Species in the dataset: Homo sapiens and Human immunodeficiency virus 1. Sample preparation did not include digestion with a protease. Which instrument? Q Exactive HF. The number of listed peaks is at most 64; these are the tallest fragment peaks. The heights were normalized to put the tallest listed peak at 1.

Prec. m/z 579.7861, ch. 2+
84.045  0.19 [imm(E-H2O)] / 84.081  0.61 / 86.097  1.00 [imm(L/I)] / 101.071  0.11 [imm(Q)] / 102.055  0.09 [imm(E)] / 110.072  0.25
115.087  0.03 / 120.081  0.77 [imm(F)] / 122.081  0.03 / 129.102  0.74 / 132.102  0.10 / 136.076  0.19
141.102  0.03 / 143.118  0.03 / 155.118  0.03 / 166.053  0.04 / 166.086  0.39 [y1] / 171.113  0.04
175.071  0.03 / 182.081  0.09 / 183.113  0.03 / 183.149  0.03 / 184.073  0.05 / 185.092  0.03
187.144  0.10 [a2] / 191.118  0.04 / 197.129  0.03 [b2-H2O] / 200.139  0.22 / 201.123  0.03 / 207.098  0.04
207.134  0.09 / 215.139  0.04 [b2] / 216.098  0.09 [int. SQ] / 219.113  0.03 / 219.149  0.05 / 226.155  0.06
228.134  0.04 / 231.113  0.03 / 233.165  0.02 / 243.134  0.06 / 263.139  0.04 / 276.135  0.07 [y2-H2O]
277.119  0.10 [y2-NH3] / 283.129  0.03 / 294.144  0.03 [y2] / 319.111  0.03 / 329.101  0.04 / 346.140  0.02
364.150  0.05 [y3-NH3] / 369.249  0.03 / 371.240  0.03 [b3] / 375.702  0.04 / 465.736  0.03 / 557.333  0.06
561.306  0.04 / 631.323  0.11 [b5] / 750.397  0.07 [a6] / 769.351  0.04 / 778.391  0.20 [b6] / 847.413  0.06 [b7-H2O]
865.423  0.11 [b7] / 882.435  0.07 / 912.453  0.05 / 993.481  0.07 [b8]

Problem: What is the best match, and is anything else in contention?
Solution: {"TIREMFSQF": "99%"}

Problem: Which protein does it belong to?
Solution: Dystonin (DST, Q03001, Homo sapiens), residues 5179 to 5187.